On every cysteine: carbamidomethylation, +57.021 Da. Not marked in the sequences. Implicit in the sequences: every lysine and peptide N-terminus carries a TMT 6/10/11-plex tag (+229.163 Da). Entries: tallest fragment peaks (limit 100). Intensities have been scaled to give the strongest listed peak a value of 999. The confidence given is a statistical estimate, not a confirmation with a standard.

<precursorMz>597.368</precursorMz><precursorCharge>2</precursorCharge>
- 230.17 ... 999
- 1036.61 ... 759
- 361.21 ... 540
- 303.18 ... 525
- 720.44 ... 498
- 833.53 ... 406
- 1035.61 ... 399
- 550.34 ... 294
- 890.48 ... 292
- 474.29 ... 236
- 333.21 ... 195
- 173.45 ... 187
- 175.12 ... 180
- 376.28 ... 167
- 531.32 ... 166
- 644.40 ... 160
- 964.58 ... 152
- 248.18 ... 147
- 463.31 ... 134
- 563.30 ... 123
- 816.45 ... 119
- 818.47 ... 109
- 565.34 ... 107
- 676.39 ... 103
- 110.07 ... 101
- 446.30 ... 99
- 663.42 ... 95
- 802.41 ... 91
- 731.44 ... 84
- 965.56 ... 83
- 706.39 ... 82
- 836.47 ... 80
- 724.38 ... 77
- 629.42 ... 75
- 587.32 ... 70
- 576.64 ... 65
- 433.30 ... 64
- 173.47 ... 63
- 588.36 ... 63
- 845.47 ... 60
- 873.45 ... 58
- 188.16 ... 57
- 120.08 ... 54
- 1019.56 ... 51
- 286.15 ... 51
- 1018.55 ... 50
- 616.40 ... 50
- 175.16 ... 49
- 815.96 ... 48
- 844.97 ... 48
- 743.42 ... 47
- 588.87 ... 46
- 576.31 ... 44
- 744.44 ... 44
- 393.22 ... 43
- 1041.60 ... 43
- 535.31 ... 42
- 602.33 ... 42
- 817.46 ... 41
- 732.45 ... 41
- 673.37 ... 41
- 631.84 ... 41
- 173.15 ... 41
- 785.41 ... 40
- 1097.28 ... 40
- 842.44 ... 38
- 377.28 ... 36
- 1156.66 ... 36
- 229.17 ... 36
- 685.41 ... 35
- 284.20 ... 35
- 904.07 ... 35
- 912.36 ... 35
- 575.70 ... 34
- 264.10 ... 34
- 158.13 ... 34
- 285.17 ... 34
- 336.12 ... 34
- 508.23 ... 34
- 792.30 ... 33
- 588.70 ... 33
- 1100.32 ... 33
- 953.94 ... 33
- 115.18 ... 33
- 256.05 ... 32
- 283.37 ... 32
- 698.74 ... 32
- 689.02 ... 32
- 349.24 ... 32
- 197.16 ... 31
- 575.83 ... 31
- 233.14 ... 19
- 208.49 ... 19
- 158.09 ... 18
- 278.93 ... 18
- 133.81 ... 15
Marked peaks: 230.17 is whole tag; 333.21 is a1; 361.21 is b1; 376.28 is y1; 446.30 is a2; 463.31 is y2; 474.29 is b2; 531.32 is b3; 550.34 is y3; 588.36 is precursor-H2O++; 644.40 is b4; 663.42 is y4; 720.44 is y5; 731.44 is b5; 818.47 is b6; 833.53 is y6
Ranking:
1. MIGLSSK | 99%
Modified residues: only the fixed ones; Elemental formula: C47[13C]8H98N10[15N]2O14S; Backbone bonds with an ion: 6 of 6; Residues the ladder does not order: none

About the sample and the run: Sample organism: Arabidopsis thaliana. Recorded for this sample: material: seedling. Protein cleavage by trypsin. Which instrument and fragmentation? Q Exactive and HCD.